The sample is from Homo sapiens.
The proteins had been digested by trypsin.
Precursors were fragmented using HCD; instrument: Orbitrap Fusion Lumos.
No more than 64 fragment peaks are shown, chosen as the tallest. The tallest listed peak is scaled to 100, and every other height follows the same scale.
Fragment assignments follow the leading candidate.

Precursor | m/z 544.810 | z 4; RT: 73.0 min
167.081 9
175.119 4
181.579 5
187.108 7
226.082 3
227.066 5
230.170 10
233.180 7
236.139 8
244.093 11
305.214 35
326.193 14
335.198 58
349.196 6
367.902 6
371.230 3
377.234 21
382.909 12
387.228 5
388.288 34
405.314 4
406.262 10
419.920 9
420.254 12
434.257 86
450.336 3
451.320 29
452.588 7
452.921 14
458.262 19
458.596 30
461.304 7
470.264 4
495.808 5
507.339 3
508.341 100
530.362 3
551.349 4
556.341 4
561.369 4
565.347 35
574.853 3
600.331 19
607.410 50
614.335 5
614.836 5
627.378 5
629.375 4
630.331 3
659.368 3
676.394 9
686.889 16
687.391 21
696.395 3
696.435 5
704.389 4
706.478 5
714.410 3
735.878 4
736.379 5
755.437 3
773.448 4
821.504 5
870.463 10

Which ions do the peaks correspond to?
y1 +K(tmtpro) 451.32 | y2 +G 508.34 | y3 +V 607.41 | y4 +V 706.48 | y5 +D 821.50 | b1 +(tmtpro)-E 434.26 | b5++ 614.34 | b7++ +QD 735.88 | b3-H3PO4 600.33 | b5-H3PO4++ 565.35 | b6-H3PO4++ 629.38 | b7-H3PO4++ 686.89 | a1 406.26 | int. QD 244.09 | int. PK(tmtpro) 530.36 | int. K(tmtpro)Q 561.37 | int. K(tmtpro)QD 676.39 | int. PK(tmtpro)QD 773.45 | cleaved tag 305.21 | b5++ 13C 614.84 | b7-H3PO4++ 13C 687.39 | b7++ 13C 736.38

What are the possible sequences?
{"(tmtpro)-EPS(ph)PK(tmtpro)QDVVGK(tmtpro)": "high, 99%"}